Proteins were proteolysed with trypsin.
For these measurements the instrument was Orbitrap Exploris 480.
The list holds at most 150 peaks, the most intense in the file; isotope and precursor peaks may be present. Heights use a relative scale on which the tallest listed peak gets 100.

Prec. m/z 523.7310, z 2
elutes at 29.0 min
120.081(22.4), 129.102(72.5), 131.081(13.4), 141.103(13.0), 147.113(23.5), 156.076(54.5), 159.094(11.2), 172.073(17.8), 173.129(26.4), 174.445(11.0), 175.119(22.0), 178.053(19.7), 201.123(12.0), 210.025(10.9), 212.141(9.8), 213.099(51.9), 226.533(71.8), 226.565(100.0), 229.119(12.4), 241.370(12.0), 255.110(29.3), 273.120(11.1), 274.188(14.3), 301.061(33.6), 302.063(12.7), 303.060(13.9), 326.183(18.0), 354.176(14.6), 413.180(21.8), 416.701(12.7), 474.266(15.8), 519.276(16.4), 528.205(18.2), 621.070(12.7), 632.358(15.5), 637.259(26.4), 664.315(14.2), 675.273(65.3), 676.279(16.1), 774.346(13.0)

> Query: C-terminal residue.
Histidine, H.

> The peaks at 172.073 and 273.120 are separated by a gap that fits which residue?
Delta = 101.047; match: threonine (T) (residue mass 101.048).

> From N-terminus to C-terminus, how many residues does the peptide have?
Residue count: 11.

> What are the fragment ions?
* 156.076 = y1
* 213.099 = y2
* 413.180 = y4
* 528.205 = y5
* 675.273 = y6
* 774.346 = y7
* 172.073 = b3
* 273.120 = b4
* 255.110 = b4-H2O
* 354.176 = b5-H2O
* 120.081 = imm. F
* 676.279 = y6 iso1

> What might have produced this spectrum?
1) GGGTVFDAEGH - 99%

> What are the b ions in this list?
b3 and b4.